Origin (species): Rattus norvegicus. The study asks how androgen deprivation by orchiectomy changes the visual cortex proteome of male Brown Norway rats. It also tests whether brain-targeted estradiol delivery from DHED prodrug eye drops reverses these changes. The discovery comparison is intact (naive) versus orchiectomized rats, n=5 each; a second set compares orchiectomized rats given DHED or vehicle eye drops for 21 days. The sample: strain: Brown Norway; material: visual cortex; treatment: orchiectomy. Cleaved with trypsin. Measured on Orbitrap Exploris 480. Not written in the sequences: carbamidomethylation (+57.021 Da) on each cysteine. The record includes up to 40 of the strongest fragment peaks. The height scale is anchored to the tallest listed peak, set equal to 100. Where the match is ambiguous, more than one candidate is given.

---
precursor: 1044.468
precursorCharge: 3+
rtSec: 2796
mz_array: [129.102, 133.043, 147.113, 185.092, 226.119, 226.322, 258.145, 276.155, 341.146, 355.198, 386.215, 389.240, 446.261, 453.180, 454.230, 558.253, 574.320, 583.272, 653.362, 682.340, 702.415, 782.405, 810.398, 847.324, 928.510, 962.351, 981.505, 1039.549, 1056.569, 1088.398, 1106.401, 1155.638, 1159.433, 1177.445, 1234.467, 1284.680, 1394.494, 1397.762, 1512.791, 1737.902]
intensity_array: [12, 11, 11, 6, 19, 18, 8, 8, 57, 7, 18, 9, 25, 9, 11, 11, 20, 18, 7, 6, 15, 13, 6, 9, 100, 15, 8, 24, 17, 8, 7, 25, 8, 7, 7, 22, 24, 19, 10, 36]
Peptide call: PSGTSQCEDGSAGCPQDLEVQPEKGQLEK
Chance of being right: 0.99
Modified residues: only the fixed ones; Chemical formula: C126H203N37O52S2; Bonds covered: 19 of 28; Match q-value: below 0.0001; Protein: Cystathionine beta-synthase (Cbs, P32232); Location: 2-30; Measured neutral mass: 3130.382 Da; Order taken from the database: P1-S2, G3-Q6, C7-E8, G10-S11, P15-Q16, P22-E23, G25-Q26
Peak identities: 928.510 -> y8, 341.146 -> internal PQD, 1737.902 -> y15, 1155.638 -> y10, 1394.494 -> b14, 1039.549 -> y9-NH3, 1284.680 -> y11, 574.320 -> y5, 226.119 -> internal PQ, 1397.762 -> y12, 583.272 -> internal PQDLE, 1056.569 -> y9, 702.415 -> y6, 962.351 -> b9, 129.102 -> y1-H2O, 133.043 -> immonium C(cam), 558.253 -> b6, 147.113 -> y1, 454.230 -> internal PQDL, 1512.791 -> y13, 847.324 -> b8, 389.240 -> y3, 1159.433 -> b12-H2O, 258.145 -> y2-H2O, 1088.398 -> b11-H2O, 276.155 -> y2, 1106.401 -> b11, 1177.445 -> b12, 355.198 -> internal PEK, 653.362 -> internal PEKGQL, 1234.467 -> b13, 185.092 -> b2, 682.340 -> internal PQDLEV